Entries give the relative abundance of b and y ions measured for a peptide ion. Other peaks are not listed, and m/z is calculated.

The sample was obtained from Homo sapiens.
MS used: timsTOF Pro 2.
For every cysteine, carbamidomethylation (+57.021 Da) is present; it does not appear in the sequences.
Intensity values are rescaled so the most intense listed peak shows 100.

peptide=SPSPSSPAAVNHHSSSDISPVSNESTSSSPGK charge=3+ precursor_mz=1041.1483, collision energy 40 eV
638.804	71	y13 2+
750.363	29	y8
765.850	30	b16 2+
1064.998	92	b22 2+
1179.549	74	y12
1276.602	10	y13
1290.102	60	y26 2+
1333.618	100	y27 2+
1425.660	79	y29 2+
1469.177	31	y30 2+
1678.777	62	y17

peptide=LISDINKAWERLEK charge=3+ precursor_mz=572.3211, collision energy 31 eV
389.239	22	y3
392.732	29	b7 2+
429.234	33	b4
530.301	18	y8 2+
542.318	21	b5
545.341	32	y4
643.864	35	y10 2+
656.361	15	b6
674.383	18	y5
701.378	40	y11 2+
744.894	100	y12 2+
801.436	31	y13 2+
860.462	22	y6
931.500	20	y7
1059.595	8	y8
1173.637	14	y9

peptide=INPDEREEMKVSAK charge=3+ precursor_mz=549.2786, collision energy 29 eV
228.134	26	b2
305.182	40	y3
532.345	36	y5
603.811	27	y10 2+
661.324	62	y11 2+
709.851	100	y12 2+
766.872	29	y13 2+

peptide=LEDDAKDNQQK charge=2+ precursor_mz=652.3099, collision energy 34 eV
243.134	100	b2
358.161	91	b3
473.188	39	b4
517.273	71	y4
632.300	63	y5
760.395	70	y6
1029.448	65	b9
1061.486	58	y9

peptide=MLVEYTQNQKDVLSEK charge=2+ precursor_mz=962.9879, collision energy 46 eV
245.132	65	b2
276.155	27	y2
344.200	71	b3
363.187	100	y3
476.271	46	y4
575.340	46	y5
737.354	57	b6
818.462	43	y7
946.520	15	y8
979.455	66	b8
1060.563	39	y9
1107.514	34	b9
1188.622	54	y10
1235.609	7	b10
1289.670	60	y11
1350.636	40	b11

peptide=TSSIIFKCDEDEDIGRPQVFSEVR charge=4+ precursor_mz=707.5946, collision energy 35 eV
389.203	31	b4
502.287	75	b5
559.309	100	y9 2+
587.820	62	y10 2+
637.330	62	y5
644.362	72	y11 2+
701.875	90	y12 2+
766.397	76	y13 2+
823.910	65	y14 2+
888.432	95	y15 2+
945.945	95	y16 2+
1025.960	50	y17 2+
1090.008	98	y18 2+
1163.542	75	y19 2+
1181.551	9	b10

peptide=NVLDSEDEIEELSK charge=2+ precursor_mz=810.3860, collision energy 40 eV
605.314	90	y5
658.304	100	b6
847.441	99	y7
902.374	38	b8
1091.510	99	y9
1178.542	76	y10
1406.653	74	y12

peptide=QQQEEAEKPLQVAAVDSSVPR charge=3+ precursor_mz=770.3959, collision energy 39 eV
272.172	7	y2
371.240	52	y3
385.183	27	b3
500.775	88	y10 2+
545.304	58	y5
564.804	57	y11 2+
660.331	100	y6
669.872	89	y13 2+
714.305	70	b6
733.920	79	y14 2+
740.376	67	b13 2+
759.400	57	y7
830.437	56	y8
833.960	45	y16 2+
843.348	19	b7
898.481	55	y17 2+
901.474	47	y9
963.002	58	y18 2+
1000.542	38	y10
1019.508	67	b19 2+
1027.032	7	y19 2+
1241.685	15	y12
1338.738	58	y13
1479.744	7	b13

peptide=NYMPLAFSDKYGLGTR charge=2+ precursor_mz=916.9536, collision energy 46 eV
278.114	77	b2
409.154	100	b3
446.272	54	y4
619.291	62	b5
666.357	71	y6
794.452	24	y7
837.396	23	b7
909.479	45	y8
996.511	81	y9
1143.579	74	y10
1214.616	39	y11
1327.700	18	y12
1330.614	16	b11
1424.753	59	y13